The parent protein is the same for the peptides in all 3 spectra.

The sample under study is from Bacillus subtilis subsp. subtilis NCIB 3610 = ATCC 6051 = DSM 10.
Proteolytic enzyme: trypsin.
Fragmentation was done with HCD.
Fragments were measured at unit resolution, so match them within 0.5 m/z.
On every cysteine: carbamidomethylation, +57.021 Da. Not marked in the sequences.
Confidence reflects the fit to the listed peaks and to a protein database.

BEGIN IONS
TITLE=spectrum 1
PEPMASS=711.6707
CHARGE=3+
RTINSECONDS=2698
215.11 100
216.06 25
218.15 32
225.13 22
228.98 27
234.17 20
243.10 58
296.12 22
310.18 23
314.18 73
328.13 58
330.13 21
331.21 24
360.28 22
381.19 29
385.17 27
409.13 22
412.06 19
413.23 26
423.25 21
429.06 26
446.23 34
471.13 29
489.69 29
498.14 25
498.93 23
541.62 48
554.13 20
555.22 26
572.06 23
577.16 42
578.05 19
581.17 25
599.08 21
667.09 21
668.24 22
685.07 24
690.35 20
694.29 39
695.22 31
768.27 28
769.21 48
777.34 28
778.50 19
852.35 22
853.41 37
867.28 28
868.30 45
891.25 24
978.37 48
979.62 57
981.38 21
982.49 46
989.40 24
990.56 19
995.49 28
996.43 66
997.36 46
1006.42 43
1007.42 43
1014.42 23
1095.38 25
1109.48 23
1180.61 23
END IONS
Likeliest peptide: MDSHTINGGTIDNSIMDLAK 99%
Fragment assignments:
218.15	y2
331.21	y3
446.23	y4
577.16	y5
690.35	y6
777.34	y7
1006.42	y9
471.13	b4
572.06	b5
1014.42	b10
314.18	y3-NH3
989.40	y9-NH3
228.98	b2-H2O
554.13	b5-H2O
996.43	b10-H2O
1109.48	b11-H2O
578.05	y5 iso1
997.36	b10-H2O iso1

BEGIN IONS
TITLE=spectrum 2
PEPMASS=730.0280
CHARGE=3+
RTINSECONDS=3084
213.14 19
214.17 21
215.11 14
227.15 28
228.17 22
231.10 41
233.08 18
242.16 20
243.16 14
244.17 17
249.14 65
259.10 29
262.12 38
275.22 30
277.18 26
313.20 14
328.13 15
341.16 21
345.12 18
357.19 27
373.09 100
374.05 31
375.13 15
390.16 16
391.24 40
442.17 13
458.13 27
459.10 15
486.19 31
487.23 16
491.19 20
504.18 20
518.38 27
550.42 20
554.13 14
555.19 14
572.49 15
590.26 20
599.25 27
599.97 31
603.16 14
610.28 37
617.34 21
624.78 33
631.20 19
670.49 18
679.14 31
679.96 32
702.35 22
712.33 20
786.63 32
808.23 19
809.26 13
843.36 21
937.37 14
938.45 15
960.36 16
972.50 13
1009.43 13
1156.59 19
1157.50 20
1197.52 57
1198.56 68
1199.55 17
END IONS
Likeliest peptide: EFNLILTCPYESMVTDKK 99%
Fragment assignments:
275.22	y2
390.16	y3
491.19	y4
590.26	y5
937.37	y8
1197.52	y10
679.14	y11^2+
786.63	y13^2+
843.36	y14^2+
277.18	b2
391.24	b3
504.18	b4
617.34	b5
259.10	b2-H2O
486.19	b4-H2O
249.14	a2
599.25	y10^2+ or b5-H2O

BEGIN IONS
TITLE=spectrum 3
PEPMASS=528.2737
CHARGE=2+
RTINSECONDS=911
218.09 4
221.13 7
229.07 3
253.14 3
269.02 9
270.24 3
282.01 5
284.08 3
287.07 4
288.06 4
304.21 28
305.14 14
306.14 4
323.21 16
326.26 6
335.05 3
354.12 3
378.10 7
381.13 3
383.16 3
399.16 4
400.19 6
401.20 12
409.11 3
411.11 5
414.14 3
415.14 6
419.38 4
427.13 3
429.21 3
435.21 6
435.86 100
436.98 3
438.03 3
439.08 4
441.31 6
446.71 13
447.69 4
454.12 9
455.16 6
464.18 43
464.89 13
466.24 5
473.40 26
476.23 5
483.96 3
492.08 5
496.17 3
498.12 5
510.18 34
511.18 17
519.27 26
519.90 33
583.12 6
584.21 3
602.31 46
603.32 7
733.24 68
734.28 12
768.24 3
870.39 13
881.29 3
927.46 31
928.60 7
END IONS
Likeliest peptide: KGHMEGQIR 99%
Fragment assignments:
473.40	y4
602.31	y5
733.24	y6
870.39	y7
435.86	y7^2+
927.46	y8
464.18	y8^2+
323.21	b3
454.12	b4
768.24	b7
519.27	prec-H2O^2+
603.32	y5 iso1
734.28	y6 iso1
928.60	y8 iso1

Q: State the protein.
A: Actin-like segregation protein (alfA, S5DTP8).

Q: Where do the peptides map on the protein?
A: KGHMEGQIR (79-87), EFNLILTCPYESMVTDKK (103-120), MDSHTINGGTIDNSIMDLAK (187-206).

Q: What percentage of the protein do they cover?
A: Coverage: 47 of 275 residues, 17%.